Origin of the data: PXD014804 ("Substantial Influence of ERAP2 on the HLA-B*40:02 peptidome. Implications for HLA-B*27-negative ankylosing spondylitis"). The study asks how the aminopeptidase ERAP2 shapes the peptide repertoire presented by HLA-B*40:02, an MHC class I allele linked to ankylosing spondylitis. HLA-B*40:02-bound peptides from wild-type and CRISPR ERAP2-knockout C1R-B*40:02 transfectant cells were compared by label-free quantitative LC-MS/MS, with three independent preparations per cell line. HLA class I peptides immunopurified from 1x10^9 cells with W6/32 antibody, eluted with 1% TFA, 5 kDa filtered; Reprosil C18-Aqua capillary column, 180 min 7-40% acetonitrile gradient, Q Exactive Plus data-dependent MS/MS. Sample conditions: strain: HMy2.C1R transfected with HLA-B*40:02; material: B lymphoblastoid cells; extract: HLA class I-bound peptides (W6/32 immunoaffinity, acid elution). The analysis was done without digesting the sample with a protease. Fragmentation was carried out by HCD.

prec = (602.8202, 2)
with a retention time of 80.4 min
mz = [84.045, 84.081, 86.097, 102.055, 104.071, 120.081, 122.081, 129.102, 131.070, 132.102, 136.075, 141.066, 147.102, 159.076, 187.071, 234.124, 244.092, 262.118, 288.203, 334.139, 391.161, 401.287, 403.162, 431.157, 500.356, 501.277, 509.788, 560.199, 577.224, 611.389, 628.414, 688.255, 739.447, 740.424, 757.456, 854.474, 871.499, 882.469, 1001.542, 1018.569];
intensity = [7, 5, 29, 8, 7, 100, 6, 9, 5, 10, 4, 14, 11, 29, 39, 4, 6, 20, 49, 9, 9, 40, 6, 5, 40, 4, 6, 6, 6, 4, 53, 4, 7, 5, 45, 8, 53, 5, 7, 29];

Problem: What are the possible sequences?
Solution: {"GEFNEQVLRL": 0.99}

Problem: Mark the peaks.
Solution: 84.045 imm. E-H2O | 86.097 imm. L/I | 102.055 imm. E | 120.081 imm. F | 132.102 y1 | 159.076 a2 | 187.071 b2 | 234.124 FN-CO internal | 244.092 NE internal | 262.118 FN internal | 288.203 y2 | 334.139 b3 | 391.161 EFN internal | 401.287 y3 | 431.157 b4-NH3 | 500.356 y4 | 501.277 y8-NH3²⁺ | 509.788 y8²⁺ | 560.199 b5-NH3 | 577.224 b5 | 611.389 y5-NH3 | 628.414 y5 | 688.255 b6-NH3 | 739.447 y6-H2O | 740.424 y6-NH3 | 757.456 y6 | 854.474 y7-NH3 | 871.499 y7 | 1001.542 y8-NH3 | 1018.569 y8

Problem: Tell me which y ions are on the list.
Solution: y1, y2, y3, y4, y5, y6, y7 and y8.

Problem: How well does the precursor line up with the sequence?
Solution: The theoretical m/z is 602.8197, which gives an error of +0.9 ppm.

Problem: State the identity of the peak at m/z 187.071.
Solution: m/z 187.071 is identified as b2, representing the first 2 residues (GE), charge 1+.